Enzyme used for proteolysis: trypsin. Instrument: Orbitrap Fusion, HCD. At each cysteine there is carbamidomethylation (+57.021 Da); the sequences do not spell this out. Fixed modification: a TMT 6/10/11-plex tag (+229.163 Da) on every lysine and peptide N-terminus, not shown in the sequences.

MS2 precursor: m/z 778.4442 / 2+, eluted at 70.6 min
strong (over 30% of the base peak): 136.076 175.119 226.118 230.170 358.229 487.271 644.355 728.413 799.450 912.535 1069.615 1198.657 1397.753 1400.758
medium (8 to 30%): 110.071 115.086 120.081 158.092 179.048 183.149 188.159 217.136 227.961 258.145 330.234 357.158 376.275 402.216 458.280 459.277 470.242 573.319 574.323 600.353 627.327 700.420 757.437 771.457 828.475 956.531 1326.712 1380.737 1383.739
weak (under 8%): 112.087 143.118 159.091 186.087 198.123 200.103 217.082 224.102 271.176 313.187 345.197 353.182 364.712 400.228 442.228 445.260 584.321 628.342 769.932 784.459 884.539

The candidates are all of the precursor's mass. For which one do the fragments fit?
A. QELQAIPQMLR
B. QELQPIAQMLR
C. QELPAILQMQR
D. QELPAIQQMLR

A. b and y ions with a match: 13 for A, 9 for B, 7 for C and 7 for D.

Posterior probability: 99%
Peak labels: 175.119: y1+ | 644.355: y5+ | 757.437: y6+ | 828.475: y7+ | 956.531: y8+ | 1069.615: y9+ | 1198.657: y10+ | 358.229: b1+ | 487.271: b2+ | 600.353: b3+ | 728.413: b4+ | 799.450: b5+ | 912.535: b6+ | 158.092: y1-NH3+ | 271.176: y2-NH3+ | 402.216: y3-NH3+ | 627.327: y5-NH3+ | 470.242: b2-NH3+ | 330.234: a1+ | 459.277: a2+ | 700.420: a4+ | 771.457: a5+ | 884.539: a6+ | 769.932: prec-NH3++ | 198.123: internal-PQ-CO | 200.103: internal-QA | 226.118: internal-PQ | 313.187: internal-LQA | 357.158: internal-PQM | 442.228: internal-ELQA | 112.087: imm R-NH3 | 230.170: cleaved tag